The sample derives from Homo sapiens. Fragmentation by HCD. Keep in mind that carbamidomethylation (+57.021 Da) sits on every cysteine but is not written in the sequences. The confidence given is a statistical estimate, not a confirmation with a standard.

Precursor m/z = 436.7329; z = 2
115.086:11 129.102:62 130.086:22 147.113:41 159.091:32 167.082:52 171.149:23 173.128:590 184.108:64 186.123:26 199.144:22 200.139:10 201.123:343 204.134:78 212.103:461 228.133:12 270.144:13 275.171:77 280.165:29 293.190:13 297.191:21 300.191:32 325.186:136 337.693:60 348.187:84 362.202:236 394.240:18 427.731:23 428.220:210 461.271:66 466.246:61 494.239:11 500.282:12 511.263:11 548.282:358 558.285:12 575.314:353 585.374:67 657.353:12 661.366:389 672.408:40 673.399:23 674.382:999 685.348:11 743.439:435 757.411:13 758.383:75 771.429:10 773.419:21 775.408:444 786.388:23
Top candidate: PNIWSAGK
Certainty: 99%
Molecular formula: C40H61N11O11; Monoisotopic mass: 871.4552 Da; Cleavages seen: 7 of 7; Organism: Homo sapiens; Stretches of unproven order: none
Labelled peaks:
129.102 → y1-H2O
130.086 → y1-NH3
147.113 → y1
159.091 → Imm-W
184.108 → a2
186.123 → y2-H2O
200.139 → internal NI-CO
204.134 → y2
212.103 → b2
228.133 → internal NI
275.171 → y3
297.191 → a3
325.186 → b3
362.202 → y4
427.731 → precursor-H2O++
428.220 → precursor-NH3++
494.239 → b4-NH3
511.263 → b4
548.282 → y5
661.366 → y6
758.383 → y7-NH3
775.408 → y7